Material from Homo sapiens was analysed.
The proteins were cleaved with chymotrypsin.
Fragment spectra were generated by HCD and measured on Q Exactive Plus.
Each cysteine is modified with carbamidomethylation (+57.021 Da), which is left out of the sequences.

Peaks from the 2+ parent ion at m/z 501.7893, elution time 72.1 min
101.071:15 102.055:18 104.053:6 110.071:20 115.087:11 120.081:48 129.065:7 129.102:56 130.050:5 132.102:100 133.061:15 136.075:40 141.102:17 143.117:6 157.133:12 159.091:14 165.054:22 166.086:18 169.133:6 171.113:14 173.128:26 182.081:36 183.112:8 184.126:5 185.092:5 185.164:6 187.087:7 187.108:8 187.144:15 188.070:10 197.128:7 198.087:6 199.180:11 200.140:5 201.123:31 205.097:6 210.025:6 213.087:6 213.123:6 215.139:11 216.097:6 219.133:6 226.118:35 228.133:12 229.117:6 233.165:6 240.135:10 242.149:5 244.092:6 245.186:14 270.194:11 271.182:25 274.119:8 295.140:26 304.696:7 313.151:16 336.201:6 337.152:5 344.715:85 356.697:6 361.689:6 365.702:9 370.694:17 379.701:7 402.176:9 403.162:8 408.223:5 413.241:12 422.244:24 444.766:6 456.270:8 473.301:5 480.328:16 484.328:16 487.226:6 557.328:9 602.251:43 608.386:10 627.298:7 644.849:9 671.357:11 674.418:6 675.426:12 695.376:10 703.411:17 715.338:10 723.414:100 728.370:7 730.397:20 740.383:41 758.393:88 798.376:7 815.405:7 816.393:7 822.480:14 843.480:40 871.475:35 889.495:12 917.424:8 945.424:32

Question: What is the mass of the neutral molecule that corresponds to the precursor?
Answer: Subtract 1.00728 from the m/z and multiply the result by 2: 1001.564 Da.

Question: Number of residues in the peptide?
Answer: 8 residues.

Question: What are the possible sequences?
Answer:
- LWRQSSIL [near certain]

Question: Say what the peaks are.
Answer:
- 101.071: imm Q
- 132.102: y1
- 159.091: imm W
- 245.186: y2
- 370.694: b6-18^2
- 379.701: b6^2
- 456.270: b3
- 671.357: b5
- 703.411: y6
- 730.397: a6
- 740.383: b6-18
- 758.393: b6
- 843.480: a7
- 871.475: b7
- 889.495: y7

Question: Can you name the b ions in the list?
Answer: b3, b5, b6 and b7.

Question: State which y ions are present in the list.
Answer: y1, y2, y6 and y7.

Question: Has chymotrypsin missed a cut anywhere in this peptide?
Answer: Cleavage did not occur after L1 and W2; the total is 2.

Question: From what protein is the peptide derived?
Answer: Pleckstrin homology domain-containing family B member 1 (PLEKHB1, Q9UF11), residues 28 to 35.